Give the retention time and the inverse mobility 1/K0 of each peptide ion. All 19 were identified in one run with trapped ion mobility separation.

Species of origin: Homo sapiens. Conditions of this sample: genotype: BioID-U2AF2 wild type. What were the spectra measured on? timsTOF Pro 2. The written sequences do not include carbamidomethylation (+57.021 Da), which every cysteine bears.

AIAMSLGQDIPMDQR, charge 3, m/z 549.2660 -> 1/K0 0.839, RT 71.7 min
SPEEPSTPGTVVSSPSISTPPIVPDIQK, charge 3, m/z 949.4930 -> 1/K0 1.020, RT 81.3 min
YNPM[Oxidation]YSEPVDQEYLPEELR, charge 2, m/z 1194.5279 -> 1/K0 1.289, RT 75.4 min
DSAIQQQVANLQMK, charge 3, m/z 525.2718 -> 1/K0 0.822, RT 63.7 min
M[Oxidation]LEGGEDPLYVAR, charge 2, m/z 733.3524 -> 1/K0 1.010, RT 59.0 min
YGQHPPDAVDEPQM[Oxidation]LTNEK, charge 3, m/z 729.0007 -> 1/K0 0.899, RT 47.1 min
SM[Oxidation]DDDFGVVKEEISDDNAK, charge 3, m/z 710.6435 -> 1/K0 0.898, RT 59.9 min
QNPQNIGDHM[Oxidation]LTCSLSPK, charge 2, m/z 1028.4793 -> 1/K0 1.196, RT 48.6 min
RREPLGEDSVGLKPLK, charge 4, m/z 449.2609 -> 1/K0 0.830, RT 42.3 min
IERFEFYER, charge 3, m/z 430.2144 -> 1/K0 0.756, RT 53.2 min
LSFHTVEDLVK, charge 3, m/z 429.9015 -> 1/K0 0.797, RT 68.0 min
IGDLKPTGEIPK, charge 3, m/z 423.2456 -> 1/K0 0.827, RT 46.4 min
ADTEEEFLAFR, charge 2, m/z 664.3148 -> 1/K0 0.970, RT 71.3 min
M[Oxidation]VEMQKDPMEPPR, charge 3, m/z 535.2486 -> 1/K0 0.871, RT 41.0 min
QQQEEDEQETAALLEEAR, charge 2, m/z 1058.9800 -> 1/K0 1.192, RT 63.9 min
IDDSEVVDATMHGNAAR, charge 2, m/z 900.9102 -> 1/K0 1.215, RT 54.3 min
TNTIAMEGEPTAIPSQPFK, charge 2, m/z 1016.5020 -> 1/K0 1.186, RT 71.2 min
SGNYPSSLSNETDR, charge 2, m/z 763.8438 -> 1/K0 1.029, RT 38.5 min
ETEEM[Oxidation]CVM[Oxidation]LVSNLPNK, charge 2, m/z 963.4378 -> 1/K0 1.159, RT 60.2 min